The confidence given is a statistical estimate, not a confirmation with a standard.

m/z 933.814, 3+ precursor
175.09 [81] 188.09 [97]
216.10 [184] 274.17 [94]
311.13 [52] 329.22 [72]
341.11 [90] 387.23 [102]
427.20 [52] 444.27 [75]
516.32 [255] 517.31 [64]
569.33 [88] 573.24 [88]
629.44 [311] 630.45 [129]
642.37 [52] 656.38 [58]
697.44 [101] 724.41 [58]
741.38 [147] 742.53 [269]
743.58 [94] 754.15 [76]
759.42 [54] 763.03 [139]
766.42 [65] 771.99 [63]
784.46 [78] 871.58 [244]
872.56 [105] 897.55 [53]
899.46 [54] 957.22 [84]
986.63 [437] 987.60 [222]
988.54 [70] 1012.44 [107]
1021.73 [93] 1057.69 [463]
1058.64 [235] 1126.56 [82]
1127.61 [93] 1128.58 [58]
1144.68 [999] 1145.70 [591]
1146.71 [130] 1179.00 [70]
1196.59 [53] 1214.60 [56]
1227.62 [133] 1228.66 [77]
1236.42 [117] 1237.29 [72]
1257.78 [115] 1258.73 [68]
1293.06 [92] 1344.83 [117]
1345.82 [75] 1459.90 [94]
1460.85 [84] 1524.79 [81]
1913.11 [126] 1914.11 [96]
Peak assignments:
m/z 175.09: y_1 +R
m/z 274.17: y_2 +V
m/z 387.23: y_3 +I
m/z 516.32: y_4 +E
m/z 629.44: y_5 +I
m/z 742.53: y_6 +I
m/z 871.58: y_7 +E
m/z 986.63: y_8 +D
m/z 1057.69: y_9 +A
m/z 1144.68: y_10 +S
m/z 1257.78: y_11 +L
m/z 1344.83: y_12 +S
m/z 1459.90: y_13 +D
m/z 1913.11: y_18
m/z 957.22: y_18++
m/z 1179.00: y_22++
m/z 1236.42: y_23++ +D
m/z 1293.06: y_24++ +L
m/z 216.10: b_2 +NT
m/z 329.22: b_3 +L
m/z 444.27: b_4 +D
m/z 573.24: b_5 +E
m/z 759.42: b_7 +SV
m/z 1227.62: b_12
m/z 771.99: b_15++ +IDS
m/z 1126.56: y_10-H2O
m/z 1127.61: y_10-NH3
m/z 311.13: b_3-H2O
m/z 427.20: b_4-NH3
m/z 642.37: b_6-H2O
m/z 741.38: b_7-H2O
m/z 1524.79: b_15-H2O
m/z 763.03: b_15-H2O++
m/z 188.09: a_2
m/z 517.31: y_4 isotope
m/z 630.45: y_5 isotope
m/z 743.58: y_6 isotope
m/z 872.56: y_7 isotope
m/z 987.60: y_8 isotope
m/z 1058.64: y_9 isotope
m/z 1128.58: y_10-NH3 isotope
m/z 1145.70: y_10 isotope
m/z 1228.66: b_12 isotope
m/z 1258.73: y_11 isotope
m/z 1345.82: y_12 isotope
m/z 1460.85: y_13 isotope
m/z 1914.11: y_18 isotope
Likeliest peptide: NTLDESVKPAGDIDSLSADEIIEIVR (prob. 99%)
PTMs: none
Monoisotopic mass: 2798.4185 Da
Backbone bonds with an ion: 20 of 25
Stretches of unproven order: N1-T2, S6-V7, P9-D12

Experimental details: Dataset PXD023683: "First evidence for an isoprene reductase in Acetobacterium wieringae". Recorded for this sample: organism: enrichment culture (Acetobacterium wieringae and Comamonas sp.); material: cells; medium: H2/bicarbonate minimal medium; treatment: no isoprene; time: 10 days. Proteolytic enzyme: trypsin. Peptides were fragmented with HCD and the spectra were recorded on Orbitrap Fusion Lumos. The fragment scans are low resolution (about ±0.5 m/z).